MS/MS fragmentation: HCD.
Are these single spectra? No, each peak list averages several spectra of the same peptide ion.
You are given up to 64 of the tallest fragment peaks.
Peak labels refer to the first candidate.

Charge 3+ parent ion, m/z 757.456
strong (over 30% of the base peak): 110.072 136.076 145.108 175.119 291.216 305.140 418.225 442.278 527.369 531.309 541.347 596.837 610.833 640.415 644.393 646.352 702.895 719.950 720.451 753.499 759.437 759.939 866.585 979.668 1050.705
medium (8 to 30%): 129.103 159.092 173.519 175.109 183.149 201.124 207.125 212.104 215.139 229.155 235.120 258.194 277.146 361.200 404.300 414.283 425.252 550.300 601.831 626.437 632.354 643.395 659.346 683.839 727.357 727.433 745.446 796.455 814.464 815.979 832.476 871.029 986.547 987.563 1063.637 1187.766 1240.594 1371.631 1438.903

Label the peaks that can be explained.
175.119 y1 +R, 442.278 y4 +PLG, 541.347 y5 +V, 640.415 y6 +V, 753.499 y7 +L, 866.585 y8 +L, 979.668 y9 +L, 1050.705 y10 +A, 1187.766 y11 +H, 1438.903 y14 +PGP, 719.950 y14(2+), 305.140 b1 +(itraq4)-C(cam), 418.225 b2 +I, 531.309 b3 +L, 644.393 b4 +L, 745.446 b5 +T, 832.476 b6 +S, 986.547 b8 +PG, 610.833 b10(2+) +PH, 646.352 b11(2+) +A, 702.895 b12(2+) +L, 759.437 b13(2+) +L, 815.979 b14(2+) +L, 425.252 y4-NH3, 727.433 b5-H2O, 814.464 b6-H2O, 601.831 b10-H2O(2+), 277.146 a1, 207.125 int(PH-CO), 215.139 int(LT), 235.120 int(PH), 110.072 immonium H, 145.108 intact tag, 720.451 y14(2+)+i, 759.939 b13(2+)+i, 987.563 b8+i

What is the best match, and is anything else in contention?
1. (itraq4)-C(cam)ILLTSPGPHALLLVVPLGR - high